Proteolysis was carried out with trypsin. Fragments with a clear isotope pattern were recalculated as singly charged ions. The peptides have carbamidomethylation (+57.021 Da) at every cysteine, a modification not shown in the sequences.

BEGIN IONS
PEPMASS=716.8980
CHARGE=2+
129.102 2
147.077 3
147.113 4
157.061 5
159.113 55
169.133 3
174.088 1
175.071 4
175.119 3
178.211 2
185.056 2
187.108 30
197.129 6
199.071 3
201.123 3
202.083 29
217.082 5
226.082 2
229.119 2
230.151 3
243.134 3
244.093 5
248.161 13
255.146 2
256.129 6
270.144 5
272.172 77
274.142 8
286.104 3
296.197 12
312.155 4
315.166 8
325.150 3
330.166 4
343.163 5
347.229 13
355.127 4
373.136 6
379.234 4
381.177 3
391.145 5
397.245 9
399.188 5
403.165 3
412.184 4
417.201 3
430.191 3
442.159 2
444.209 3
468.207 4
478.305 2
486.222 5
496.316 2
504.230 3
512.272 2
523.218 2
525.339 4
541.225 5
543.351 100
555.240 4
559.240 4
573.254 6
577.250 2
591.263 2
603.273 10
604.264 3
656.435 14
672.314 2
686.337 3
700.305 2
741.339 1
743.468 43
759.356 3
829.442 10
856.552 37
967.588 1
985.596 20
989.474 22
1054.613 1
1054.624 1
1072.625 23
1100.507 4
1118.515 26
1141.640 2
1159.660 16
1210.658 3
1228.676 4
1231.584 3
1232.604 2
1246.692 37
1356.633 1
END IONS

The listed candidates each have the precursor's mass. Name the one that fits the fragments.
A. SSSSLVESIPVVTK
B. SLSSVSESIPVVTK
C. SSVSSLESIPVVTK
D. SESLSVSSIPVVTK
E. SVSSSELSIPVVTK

E.

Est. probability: 0.99
Annotated peaks: 543.35 -> y(5); 159.11 -> a(2); 743.47 -> y(7); 856.55 -> y(8); 1246.69 -> y(12); 187.11 -> b(2); 1072.63 -> y(10); 985.60 -> y(9); 1159.66 -> y(11); 656.44 -> y(6); 347.23 -> y(3); 248.16 -> y(2); 296.20 -> PVV internal; 397.25 -> SIPV internal; 274.14 -> b(3); 197.13 -> PV internal; 256.13 -> b(3)-H2O; 343.16 -> b(4)-H2O; 217.08 -> SE internal; 157.06 -> SS-H2O internal; 391.15 -> SSSE internal; 147.11 -> y(1); 175.07 -> SS internal; 312.16 -> SEL-H2O internal; 1228.68 -> y(12)-H2O; 525.34 -> y(5)-H2O; 330.17 -> SEL internal; 559.24 -> b(6)-H2O; 430.19 -> b(5)-H2O; 199.07 -> SE-H2O internal; 201.12 -> LS internal; 147.08 -> SS-CO internal; 243.13 -> EL internal; 230.15 -> y(2)-H2O; 417.20 -> SSEL internal; 169.13 -> PV-CO internal; 759.36 -> b(8)-H2O; 1141.64 -> y(11)-H2O; 129.10 -> y(1)-H2O; 577.25 -> b(6); 967.59 -> y(9)-H2O; 1054.61 -> y(10)-H2O